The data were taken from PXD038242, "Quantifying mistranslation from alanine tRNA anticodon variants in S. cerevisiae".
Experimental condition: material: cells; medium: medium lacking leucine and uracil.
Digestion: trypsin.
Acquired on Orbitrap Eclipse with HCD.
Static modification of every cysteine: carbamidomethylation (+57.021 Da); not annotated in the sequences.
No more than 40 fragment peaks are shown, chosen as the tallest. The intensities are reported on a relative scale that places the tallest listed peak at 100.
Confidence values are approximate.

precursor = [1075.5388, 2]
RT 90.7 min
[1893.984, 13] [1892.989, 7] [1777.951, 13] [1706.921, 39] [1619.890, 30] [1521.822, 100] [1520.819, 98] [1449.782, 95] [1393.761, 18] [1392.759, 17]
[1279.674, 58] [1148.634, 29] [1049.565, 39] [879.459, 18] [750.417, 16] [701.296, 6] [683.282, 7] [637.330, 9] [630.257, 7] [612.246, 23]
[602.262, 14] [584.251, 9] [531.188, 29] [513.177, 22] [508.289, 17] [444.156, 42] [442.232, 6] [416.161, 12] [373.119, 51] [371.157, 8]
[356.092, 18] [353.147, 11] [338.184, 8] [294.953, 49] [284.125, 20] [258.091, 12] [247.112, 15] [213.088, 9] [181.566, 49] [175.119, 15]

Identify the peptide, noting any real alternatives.
CPDASVAGLMVK(ac)EIEK(ac)YR
Estimated confidence: 90%

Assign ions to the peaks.
y(1) at 175.119 | y(2) at 338.184 | y(3) at 508.289 | y(4) at 637.330 | y(5) at 750.417 | y(6) at 879.459 | y(7) at 1049.565 | y(8) at 1148.634 | y(9) at 1279.674 | y(10) at 1392.759 | y(11) at 1449.782 | y(12) at 1520.819 | y(13) at 1619.890 | y(14) at 1706.921 | y(15) at 1777.951 | y(16) at 1892.989 | b(2) at 258.091 | b(3) at 373.119 | b(4) at 444.156 | b(5) at 531.188 | b(6) at 630.257 | b(7) at 701.296 | b(5)-H2O at 513.177 | b(6)-H2O at 612.246 | b(7)-H2O at 683.282 | a(4) at 416.161 | a(6) at 602.262 | internal PD at 213.088 | internal PDA at 284.125 | internal PDAS at 371.157 | y(10) isotope at 1393.761 | y(12) isotope at 1521.822 | y(16) isotope at 1893.984

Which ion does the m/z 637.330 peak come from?
The signal at m/z 637.330 corresponds to y(4), namely the last 4 residues (EKYR), charge 1+.

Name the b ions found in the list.
b2, b3, b4, b5, b6 and b7.

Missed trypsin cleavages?
No missed sites.